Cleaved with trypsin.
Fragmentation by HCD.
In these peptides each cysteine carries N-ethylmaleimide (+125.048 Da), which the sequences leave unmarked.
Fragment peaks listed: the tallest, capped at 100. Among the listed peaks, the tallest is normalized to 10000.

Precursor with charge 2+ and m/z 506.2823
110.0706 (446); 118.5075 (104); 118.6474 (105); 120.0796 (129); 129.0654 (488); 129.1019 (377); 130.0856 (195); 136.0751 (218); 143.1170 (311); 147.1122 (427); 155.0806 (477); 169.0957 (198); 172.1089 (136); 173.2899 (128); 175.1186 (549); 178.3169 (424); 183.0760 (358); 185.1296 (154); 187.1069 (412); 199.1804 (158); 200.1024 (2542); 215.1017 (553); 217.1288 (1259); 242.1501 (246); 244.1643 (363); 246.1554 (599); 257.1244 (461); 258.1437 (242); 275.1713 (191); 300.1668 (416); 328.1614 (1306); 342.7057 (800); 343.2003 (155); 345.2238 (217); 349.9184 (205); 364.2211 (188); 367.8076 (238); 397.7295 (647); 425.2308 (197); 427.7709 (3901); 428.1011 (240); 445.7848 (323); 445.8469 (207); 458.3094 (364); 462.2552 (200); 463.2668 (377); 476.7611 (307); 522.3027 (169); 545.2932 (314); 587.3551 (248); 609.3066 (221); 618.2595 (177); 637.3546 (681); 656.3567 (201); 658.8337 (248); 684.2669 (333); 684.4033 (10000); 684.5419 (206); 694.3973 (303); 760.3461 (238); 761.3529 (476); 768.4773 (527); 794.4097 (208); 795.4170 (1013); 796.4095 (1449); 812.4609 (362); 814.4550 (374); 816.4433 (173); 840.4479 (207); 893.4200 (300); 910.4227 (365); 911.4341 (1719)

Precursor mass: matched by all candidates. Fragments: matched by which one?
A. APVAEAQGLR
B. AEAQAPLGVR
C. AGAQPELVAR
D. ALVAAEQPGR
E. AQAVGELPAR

C.

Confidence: 99%
Identified fragments: 684.4033: y6 | 200.1024: b3 | 328.1614: b4 | 342.7057: y6^2 | 397.7295: y7-H2O^2 | 246.1554: y2 | 175.1186: y1 | 129.0654: b2 | 257.1244: int(GAQ) | 300.1668: a4 | 458.3094: y4 | 812.4609: y7 | 587.3551: y5 | 345.2238: y3 | 462.2552: y9-NH3^2 | 172.1089: a3